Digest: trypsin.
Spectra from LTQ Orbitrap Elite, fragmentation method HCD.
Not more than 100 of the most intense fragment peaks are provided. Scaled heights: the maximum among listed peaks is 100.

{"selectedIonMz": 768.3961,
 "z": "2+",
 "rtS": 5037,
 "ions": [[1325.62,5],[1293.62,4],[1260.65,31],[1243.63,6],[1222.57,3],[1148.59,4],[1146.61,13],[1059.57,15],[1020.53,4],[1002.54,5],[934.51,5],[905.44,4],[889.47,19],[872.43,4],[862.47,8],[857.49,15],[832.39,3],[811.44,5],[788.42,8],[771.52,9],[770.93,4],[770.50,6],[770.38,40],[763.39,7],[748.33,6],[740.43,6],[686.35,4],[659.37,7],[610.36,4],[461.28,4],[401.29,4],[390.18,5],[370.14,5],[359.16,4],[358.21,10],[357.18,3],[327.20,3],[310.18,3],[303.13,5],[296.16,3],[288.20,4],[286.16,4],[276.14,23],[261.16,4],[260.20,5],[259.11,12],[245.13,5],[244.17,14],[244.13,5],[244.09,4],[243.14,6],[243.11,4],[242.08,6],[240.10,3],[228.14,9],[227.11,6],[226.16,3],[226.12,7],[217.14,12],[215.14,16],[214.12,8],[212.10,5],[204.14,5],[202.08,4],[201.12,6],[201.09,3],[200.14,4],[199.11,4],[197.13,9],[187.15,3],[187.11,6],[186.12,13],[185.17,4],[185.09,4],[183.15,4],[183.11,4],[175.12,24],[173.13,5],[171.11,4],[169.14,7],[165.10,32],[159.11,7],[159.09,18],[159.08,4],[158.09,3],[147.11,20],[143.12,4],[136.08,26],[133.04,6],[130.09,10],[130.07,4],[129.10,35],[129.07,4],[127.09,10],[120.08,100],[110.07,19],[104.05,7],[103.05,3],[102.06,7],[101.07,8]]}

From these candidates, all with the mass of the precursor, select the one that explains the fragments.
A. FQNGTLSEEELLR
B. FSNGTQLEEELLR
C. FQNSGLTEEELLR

C, that is, FQNSGLTEEELLR. b and y ions matched to peaks: 9 for A, 5 for B and 12 for C.

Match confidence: high
Assigned peaks: {"imm Q": 101.07, "imm E": 102.06, "imm F": 120.08, "y1-NH3": 158.09, "y1": 175.12, "b2-NH3": 259.11, "b2": 276.14, "y2": 288.20, "b3": 390.18, "y3": 401.29, "y5": 659.37, "y12-NH3++": 686.35, "y6": 788.42, "y7": 889.47, "y8": 1002.54, "y9": 1059.57, "y10": 1146.61, "y11-NH3": 1243.63, "y11": 1260.65}